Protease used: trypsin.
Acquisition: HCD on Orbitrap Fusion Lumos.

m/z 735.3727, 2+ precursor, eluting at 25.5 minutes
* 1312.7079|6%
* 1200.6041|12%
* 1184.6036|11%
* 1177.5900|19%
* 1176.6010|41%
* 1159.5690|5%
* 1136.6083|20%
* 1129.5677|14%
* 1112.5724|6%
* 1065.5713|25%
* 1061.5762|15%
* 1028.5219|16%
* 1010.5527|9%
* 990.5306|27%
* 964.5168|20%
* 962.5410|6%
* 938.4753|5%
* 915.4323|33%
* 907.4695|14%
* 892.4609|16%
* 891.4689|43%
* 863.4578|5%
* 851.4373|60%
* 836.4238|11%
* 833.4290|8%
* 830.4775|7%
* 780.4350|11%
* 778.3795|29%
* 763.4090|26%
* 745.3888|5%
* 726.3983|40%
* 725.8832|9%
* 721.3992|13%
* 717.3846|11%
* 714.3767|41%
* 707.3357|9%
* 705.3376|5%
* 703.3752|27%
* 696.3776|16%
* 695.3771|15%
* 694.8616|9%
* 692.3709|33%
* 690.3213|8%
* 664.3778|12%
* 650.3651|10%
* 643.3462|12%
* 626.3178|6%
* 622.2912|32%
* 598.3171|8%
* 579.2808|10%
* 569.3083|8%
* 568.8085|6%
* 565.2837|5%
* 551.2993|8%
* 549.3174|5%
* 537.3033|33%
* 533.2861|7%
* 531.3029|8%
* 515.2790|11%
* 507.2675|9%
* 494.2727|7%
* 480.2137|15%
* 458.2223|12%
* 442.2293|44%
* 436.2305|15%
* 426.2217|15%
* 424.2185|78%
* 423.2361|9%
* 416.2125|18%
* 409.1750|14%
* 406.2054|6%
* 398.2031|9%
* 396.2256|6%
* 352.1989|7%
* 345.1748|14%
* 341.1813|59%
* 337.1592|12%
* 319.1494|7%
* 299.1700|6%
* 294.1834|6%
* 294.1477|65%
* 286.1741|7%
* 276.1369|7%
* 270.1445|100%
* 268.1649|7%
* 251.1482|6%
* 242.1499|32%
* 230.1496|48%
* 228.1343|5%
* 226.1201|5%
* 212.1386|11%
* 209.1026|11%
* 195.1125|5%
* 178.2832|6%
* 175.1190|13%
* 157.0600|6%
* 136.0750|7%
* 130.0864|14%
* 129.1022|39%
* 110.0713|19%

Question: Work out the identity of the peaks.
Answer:
y2 +M(ox)K 294.1477
y3 +D 409.1750
y4 +A 480.2137
y5 +V 579.2808
y6 +Q 707.3357
y7 +A 778.3795
y8 +H 915.4323
y8 2+ 458.2223
y9 +L 1028.5219
y10 +T 1129.5677
y10 2+ 565.2837
y11 +A 1200.6041
b1 +(fo)-Q 157.0600
b2 +I 270.1445
b3 +A 341.1813
b4 +T 442.2293
b6 +LH 692.3709
b7 +A 763.4090
b8 +Q 891.4689
b9 +V 990.5306
b10 +A 1061.5762
b11 +D 1176.6010
y1-H2O 129.1022
y1-NH3 130.0864
y2-CH4SO 230.1496
y2-H2O 276.1369
y3-CH4SO 345.1748
y4-CH4SO 416.2125
y5-CH4SO 515.2790
y7-CH4SO 714.3767
y8-CH4SO 851.4373
y8-CH4SO 2+ 426.2217
y9-CH4SO 964.5168
y10-CH4SO 1065.5713
y10-CH4SO 2+ 533.2861
y11-CH4SO 1136.6083
b4-H2O 424.2185
b5-H2O 537.3033
b11-NH3 1159.5690
a2 242.1499
a6 664.3778
a9 962.5410
precursor-CH4SO 2+ 703.3752
int(HA) 209.1026
int(QV) 228.1343
int(LH) 251.1482
int(IAT-H2O) 268.1649
int(IAT) 286.1741
int(AQV) 299.1700
int(HAQ) 337.1592
int(TLH) 352.1989
int(ATLH) 423.2361
int(HAQV) 436.2305
immonium H 110.0713

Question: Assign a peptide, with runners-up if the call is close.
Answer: (fo)-QIATLHAQVADM(ox)K
Confidence: 90%
Close rivals: none close

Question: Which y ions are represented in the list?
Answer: y2, y3, y4, y5, y6, y7, y8, y9, y10 and y11.

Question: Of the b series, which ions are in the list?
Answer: b1, b2, b3, b4, b6, b7, b8, b9, b10 and b11.